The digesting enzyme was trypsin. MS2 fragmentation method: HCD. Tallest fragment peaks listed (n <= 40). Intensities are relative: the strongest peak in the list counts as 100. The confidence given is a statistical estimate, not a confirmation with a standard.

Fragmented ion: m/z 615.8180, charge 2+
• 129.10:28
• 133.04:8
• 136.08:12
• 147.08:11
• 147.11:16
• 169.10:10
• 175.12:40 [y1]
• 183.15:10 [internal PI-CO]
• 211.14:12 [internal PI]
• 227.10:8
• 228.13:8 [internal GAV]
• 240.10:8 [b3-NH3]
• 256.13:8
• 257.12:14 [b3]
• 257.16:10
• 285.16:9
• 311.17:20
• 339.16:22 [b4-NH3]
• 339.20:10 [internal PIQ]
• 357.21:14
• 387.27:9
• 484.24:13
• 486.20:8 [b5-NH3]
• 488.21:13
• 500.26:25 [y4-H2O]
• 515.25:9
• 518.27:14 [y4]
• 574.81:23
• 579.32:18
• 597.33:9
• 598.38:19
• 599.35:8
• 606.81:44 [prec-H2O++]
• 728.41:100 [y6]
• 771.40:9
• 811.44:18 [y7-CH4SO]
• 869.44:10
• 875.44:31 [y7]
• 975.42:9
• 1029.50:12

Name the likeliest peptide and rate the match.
{"QGAVM(ox)PIQQSR": "99%"}

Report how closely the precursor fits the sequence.
m/z (calc) = 615.8166; error = +2.3 ppm.

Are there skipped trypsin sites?
Zero.